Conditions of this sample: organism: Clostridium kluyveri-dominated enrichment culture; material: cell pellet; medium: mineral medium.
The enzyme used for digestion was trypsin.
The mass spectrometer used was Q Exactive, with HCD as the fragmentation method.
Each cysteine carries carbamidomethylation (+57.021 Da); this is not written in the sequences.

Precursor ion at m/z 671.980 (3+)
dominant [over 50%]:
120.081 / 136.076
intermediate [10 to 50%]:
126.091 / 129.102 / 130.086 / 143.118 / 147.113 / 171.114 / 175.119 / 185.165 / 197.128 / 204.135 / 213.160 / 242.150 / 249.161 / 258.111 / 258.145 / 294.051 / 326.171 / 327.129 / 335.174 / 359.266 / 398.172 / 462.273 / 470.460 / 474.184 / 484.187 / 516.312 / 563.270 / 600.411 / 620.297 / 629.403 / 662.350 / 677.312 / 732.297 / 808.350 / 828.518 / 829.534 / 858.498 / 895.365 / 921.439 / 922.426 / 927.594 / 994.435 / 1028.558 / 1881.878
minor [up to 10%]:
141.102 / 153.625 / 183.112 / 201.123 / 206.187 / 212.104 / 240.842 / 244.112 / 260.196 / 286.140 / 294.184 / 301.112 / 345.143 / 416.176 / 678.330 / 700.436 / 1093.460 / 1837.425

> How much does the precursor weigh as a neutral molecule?
2012.918 Da, calculated as (m/z − 1.00728) × 3.

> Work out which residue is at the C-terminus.
K, that is, lysine.

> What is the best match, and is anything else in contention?
CGGATLGDYVVIMGGPMMGK
Match confidence: 99%
Other possibilities: none in contention

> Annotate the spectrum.
* 129.102 = y1-18
* 130.086 = y1-17
* 136.076 = imm Y
* 147.113 = y1
* 204.135 = y2
* 212.104 = int GGP
* 286.140 = int LGD
* 335.174 = y3
* 563.270 = y5
* 620.297 = y6
* 677.312 = y7
* 732.297 = b8
* 808.350 = y8
* 895.365 = b9
* 921.439 = y9
* 994.435 = b10

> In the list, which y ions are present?
y1, y2, y3, y5, y6, y7, y8 and y9.